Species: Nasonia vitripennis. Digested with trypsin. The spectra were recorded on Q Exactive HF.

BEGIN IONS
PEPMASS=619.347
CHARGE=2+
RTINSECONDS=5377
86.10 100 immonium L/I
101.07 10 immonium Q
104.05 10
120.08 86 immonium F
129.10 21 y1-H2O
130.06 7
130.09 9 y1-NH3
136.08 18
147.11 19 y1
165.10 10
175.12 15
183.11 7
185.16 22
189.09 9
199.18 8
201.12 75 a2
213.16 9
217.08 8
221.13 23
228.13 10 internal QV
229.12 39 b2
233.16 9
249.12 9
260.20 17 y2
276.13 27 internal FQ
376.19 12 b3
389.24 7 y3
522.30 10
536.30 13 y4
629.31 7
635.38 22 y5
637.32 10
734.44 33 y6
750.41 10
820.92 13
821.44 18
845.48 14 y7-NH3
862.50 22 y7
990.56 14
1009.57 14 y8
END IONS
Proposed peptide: DLFQVVFELK
Reliability: 99%
Lower-ranked matches: -
Elemental formula: C60H92N12O16; Share of listed intensity explained: 69%; From protein: PID domain-containing protein (100114451, A0A7M7IW03); Observed mass: 1236.679 Da; Residues whose order the peaks leave open: D1-L2